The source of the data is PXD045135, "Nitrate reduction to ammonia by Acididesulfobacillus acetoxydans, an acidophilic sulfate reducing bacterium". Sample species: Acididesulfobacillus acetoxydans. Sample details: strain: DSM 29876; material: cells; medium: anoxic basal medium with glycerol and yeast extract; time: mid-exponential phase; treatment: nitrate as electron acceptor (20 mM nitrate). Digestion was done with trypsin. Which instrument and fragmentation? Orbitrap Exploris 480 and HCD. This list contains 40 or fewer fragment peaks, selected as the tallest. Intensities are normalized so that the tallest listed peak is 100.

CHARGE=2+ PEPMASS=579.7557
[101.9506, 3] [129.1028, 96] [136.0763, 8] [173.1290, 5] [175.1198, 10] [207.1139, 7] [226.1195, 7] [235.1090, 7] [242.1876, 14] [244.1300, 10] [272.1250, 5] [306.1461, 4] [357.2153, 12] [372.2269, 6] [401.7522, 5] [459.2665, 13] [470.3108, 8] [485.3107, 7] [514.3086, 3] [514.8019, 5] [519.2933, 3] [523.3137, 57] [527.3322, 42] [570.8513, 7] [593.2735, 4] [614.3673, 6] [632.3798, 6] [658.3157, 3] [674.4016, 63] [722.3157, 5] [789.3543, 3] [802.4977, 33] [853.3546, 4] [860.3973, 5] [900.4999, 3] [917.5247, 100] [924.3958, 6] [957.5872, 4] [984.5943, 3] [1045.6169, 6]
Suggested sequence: YAAMEAEM[Oxidation]AR - 0.90
PTMs: oxidation on M8 | Elemental formula: C47H75N13O17S2 | Precursor error: +10.6 ppm | Cleavages seen: 5 of 9 | Protein match: Formiminotransferase-cyclodeaminase protein (DEACI_0866, A0A8S0WLW6) | Residues: 51-60 | Precursor neutral mass: 1157.497 Da | Stretches of unproven order: Y1-A2, A6-A9
Labelled peaks: {"175.1198": "y1", "136.0763": "immonium Y", "235.1090": "b2", "207.1139": "a2", "924.3958": "y8", "860.3973": "y8-CH4SO", "722.3157": "y6", "306.1461": "b3", "853.3546": "y7", "593.2735": "y5", "789.3543": "y7-CH4SO", "658.3157": "y6-CH4SO"}
Further peaks fit a co-eluting peptide: IKDKFGPVVR (2+), giving b2 242.1876, b3 357.2153, y4 470.3108, b4 485.3107, y5 527.3322, b5 632.3798, y6 674.4016, y7 802.4977, y8 917.5247, b9 984.5943, y9 1045.6169